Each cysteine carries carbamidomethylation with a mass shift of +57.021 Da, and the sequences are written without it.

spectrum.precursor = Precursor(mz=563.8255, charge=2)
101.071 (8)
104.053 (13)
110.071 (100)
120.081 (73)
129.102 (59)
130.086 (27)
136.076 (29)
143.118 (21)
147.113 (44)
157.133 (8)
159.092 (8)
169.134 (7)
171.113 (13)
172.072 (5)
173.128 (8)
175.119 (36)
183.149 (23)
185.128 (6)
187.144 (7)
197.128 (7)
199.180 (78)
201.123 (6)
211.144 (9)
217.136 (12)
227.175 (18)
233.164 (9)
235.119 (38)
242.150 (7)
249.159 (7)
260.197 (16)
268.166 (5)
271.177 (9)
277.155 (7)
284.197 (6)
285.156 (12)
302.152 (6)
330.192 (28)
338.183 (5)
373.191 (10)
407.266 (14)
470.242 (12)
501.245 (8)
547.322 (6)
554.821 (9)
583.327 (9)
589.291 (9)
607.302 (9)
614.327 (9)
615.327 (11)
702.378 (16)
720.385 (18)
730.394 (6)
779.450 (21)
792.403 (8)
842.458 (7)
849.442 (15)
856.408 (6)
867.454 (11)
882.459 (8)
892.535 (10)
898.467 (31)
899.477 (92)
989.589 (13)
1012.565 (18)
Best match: HPLGMAIFLK
Confidence: confident, 99%
Modifications: none; Molecular formula: C54H87N13O11S; Explained intensity: 57%; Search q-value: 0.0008; Species: Homo sapiens; Measured neutral mass: 1125.636 Da; Termini: one end was not made by the enzyme; Order not fixed by the main ion series: G4-A6
Explained peaks:
  147.113 y1
  260.197 y2
  407.266 y3
  779.450 y7
  892.535 y8
  989.589 y9
  235.119 b2
  607.302 b6
  720.385 b7
  867.454 b8
  129.102 y1-H2O
  130.086 y1-NH3
  330.192 b3-H2O
  589.291 b6-H2O
  702.378 b7-H2O
  849.442 b8-H2O
  554.821 precursor-H2O(2+)
  143.118 int LG-CO
  157.133 int AI-CO
  171.113 int LG
  183.149 int PL-CO
  185.128 int AI
  211.144 int PL
  268.166 int PLG
  302.152 int LGM
  373.191 int LGMA
  470.242 int PLGMA
  583.327 int PLGMAI
  104.053 imm. M
  110.071 imm. H
  120.081 imm. F

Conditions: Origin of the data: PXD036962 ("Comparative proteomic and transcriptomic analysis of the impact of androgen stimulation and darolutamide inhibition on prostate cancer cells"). Sample organism: Homo sapiens. VCaP cells lysed in 5% SDS, trypsin digestion (S-trap), high-pH reverse phase fractionation into 6 fractions, 2 h nanoLC-MS/MS on Q Exactive Plus, label-free quantification with MaxQuant. Experimental condition: strain: VCaP; material: prostate cancer cell line. Digestion was done with trypsin. Peptides were fragmented with HCD and the spectra were recorded on Q Exactive Plus.